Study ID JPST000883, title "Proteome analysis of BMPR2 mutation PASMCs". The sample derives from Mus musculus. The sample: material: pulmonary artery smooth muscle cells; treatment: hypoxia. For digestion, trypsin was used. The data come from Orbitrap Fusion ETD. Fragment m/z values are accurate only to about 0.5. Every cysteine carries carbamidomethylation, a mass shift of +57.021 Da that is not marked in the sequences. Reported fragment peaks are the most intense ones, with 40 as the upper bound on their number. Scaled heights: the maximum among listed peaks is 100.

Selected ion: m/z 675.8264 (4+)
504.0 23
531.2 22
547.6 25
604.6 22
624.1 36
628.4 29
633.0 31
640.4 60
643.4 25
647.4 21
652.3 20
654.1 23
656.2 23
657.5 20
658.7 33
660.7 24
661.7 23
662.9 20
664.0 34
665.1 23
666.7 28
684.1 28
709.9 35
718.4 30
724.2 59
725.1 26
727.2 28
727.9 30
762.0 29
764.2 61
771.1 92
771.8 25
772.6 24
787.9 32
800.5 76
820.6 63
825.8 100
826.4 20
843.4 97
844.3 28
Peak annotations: y24 3+ or b7-H2O (843.4); y15 2+ (771.1); y16 2+ (820.6); y12 2+ (640.4); y21 3+ (724.2); y22 3+ or y15-H2O 2+ (762.0); y13 2+ (684.1); y9 2+ (504.0); y6 (656.2); b4 (531.2)
Call: [+42.0106]-MEDIDQSSLVSSSADSPPRPPPAFK (very strong, 99%)
PTMs: acetylation on the N-terminus
Molecular formula: C116H182N30O42S
Calculated monoisotopic mass: 2699.2749 Da
Error: +0.6 ppm
Matched intensity: 34%
Species: Mus musculus
Neutral mass: 2699.276 Da
Order taken from the database: M1-I4, D5-L9, A14-S16, P17-R19, P20-K25